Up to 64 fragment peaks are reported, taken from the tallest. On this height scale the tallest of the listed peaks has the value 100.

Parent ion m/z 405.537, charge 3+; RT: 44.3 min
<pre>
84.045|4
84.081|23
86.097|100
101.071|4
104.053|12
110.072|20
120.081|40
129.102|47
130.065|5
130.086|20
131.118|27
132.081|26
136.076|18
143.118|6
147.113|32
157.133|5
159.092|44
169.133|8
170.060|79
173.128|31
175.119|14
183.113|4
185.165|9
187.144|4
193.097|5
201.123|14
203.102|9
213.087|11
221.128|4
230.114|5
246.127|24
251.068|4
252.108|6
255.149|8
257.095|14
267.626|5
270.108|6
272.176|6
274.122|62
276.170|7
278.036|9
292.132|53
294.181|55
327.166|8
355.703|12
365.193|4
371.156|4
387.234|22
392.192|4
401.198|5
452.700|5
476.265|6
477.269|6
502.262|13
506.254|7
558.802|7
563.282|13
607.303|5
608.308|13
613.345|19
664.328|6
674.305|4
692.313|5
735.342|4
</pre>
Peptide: WLNHTGPDFK (near certain)
Theoretical neutral mass: 1213.5880 Da
Intensity explained: 42%
Cleavages seen: 5 of 9
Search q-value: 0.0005
Protein match: Muconolactone isomerase domain-containing protein (PLOB_00020395, A0ABN8NJT7)
Position in protein: 25-34
Taxon: Porites lobata
Termini: one end was not made by the enzyme
Peak annotations: 86.097 immonium L/I, 294.181 y2, 129.102 y1-H2O, 159.092 immonium W, 120.081 immonium F, 147.113 y1, 84.081 immonium K-NH3, 130.086 y1-NH3, 110.072 immonium H, 563.282 y5, 276.170 y2-H2O, 272.176 a2, 664.328 y6, 270.108 int(GPD), 401.198 y7++, 692.313 b6-NH3, 267.626 b4-NH3++, 452.700 b8-NH3++, 392.192 y7-H2O++, 365.193 int(LNH), 371.156 int(TGPD)

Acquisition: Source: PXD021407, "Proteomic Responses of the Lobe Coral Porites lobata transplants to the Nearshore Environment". This one is from Porites lobata. Reciprocal transplant experiment with lobe coral colonies from a polluted nearshore site and a less polluted offshore site, testing whether the populations are locally adapted. Fragments of three colonies per population were back- or cross-transplanted for 30 days (4 origin-by-site treatments) and the coral host proteome was compared. Recorded for this sample: material: coral fragment; extract: host S9 post-mitochondrial protein fraction, tryptic digest. Peptides were produced with trypsin as the protease. The spectra come from Q Exactive, and fragmentation was by HCD.